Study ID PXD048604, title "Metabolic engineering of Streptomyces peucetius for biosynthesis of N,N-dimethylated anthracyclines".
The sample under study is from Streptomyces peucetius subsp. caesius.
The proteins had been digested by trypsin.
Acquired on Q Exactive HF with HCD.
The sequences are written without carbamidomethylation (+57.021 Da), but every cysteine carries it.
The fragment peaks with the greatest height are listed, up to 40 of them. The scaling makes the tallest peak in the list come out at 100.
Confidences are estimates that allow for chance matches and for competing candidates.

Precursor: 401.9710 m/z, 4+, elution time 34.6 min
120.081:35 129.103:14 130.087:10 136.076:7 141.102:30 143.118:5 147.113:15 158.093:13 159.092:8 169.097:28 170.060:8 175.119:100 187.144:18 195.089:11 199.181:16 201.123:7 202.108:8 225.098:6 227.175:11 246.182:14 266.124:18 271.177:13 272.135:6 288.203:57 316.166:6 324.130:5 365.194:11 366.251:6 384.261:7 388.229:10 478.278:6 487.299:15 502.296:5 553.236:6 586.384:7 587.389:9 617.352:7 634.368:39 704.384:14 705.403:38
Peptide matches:
- GHAVILISHNMADVK: probable
Molecular formula: C70H117N21O20S; Calculated mass: 1603.8504 Da; Mass error: +2.8 ppm; Backbone bonds with an ion: 7 of 14; Protein's organism: Streptomyces peucetius; Observed mass: 1603.855 Da; Order taken from the database: G1-H2, L6-S8, H9-D13
Fragment assignments: 147.11 y(1), 246.18 y(2), 272.14 y(7)^3, 195.09 b(2), 266.12 b(3), 365.19 b(4), 478.28 b(5), 129.10 y(1)-H2O, 130.09 y(1)-NH3